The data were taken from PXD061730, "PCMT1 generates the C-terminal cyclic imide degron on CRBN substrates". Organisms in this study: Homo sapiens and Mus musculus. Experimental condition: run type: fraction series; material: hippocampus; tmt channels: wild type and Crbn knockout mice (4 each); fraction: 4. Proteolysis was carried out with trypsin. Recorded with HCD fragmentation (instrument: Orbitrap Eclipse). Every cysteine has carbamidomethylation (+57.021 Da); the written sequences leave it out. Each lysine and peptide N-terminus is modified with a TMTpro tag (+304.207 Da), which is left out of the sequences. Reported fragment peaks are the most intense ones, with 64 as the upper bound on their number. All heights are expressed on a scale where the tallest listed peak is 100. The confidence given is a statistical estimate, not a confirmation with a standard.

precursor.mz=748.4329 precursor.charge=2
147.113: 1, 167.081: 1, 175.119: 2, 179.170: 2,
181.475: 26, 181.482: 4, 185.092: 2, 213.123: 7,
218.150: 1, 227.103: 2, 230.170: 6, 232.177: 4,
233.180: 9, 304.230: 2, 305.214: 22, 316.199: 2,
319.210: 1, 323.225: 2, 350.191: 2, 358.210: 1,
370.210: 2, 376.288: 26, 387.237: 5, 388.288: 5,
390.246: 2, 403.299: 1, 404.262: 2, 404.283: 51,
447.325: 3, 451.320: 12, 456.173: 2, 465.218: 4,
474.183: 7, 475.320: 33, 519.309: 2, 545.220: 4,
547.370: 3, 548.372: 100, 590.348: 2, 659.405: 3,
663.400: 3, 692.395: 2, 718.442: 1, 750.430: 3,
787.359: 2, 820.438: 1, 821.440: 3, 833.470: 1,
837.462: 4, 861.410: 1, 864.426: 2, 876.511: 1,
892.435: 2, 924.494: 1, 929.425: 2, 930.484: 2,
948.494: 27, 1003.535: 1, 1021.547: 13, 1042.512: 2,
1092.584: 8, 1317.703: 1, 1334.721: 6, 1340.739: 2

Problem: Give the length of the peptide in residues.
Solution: Residues: 9.

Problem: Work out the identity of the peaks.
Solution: y1 at 451.320, y2 at 548.372, y3 at 663.400, y4 at 750.430, y5 at 837.462, y6 at 924.494, y7 at 1021.547, y8 at 1092.584, b1 at 404.283, b2 at 475.320, b4 at 659.405, b6 at 833.470, b7 at 948.494, y5-NH3 at 820.438, y7-H2O at 1003.535, b7-H2O at 930.484, a1 at 376.288, a2 at 447.325, PS-H2O internal at 167.081, PS internal at 185.092, PSSSD internal at 474.183, cleaved tag at 305.214

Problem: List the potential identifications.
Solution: VAPSSSDPK 99%